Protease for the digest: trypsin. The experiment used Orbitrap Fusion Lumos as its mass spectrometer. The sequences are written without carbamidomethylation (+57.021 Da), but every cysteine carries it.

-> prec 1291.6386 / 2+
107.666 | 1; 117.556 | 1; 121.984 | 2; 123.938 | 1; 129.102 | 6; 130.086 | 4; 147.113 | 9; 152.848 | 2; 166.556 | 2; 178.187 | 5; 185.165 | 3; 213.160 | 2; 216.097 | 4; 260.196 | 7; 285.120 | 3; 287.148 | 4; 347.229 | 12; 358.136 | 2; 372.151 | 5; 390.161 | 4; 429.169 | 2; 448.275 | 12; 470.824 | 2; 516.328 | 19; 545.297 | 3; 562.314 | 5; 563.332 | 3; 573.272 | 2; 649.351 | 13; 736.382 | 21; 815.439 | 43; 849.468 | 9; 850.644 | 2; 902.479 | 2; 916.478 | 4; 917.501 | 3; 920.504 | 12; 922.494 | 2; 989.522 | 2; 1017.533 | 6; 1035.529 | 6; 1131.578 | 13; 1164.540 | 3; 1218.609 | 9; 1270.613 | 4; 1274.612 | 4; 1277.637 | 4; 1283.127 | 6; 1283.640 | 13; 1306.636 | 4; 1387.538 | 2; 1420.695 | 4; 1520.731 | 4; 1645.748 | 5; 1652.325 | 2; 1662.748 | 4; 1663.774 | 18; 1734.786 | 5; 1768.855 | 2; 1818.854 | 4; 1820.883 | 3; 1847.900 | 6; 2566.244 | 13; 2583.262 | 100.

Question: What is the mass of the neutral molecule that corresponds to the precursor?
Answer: 2581.263 Da, i.e. (m/z − 1.00728) × 2.

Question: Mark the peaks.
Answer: y1 (147.113) | y2 (260.196) | y3 (347.229) | y4 (448.275) | y5 (562.314) | y6 (649.351) | y7 (736.382) | y8 (849.468) | y9 (920.504) | y10 (1035.529) | y12 (1277.637) | b2 (213.160) | b4 (516.328) | b7 (815.439) | b8 (916.478) | b9 (1017.533) | b10 (1131.578) | b11 (1218.609) | y1-H2O (129.102) | y1-NH3 (130.086) | y5-NH3 (545.297) | b15-NH3 (1645.748) | a2 (185.165) | prec-NH3²⁺ (1283.127) | internal TN (216.097) | internal NQD (358.136) | internal TNSS (390.161) | internal NQDA (429.169)

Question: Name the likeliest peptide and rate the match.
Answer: VLFRPSDTTNSSNQDALSSNTSLK
Confidence: 99%
Runners-up: none found

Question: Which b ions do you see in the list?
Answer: b2, b4, b7, b8, b9, b10 and b11.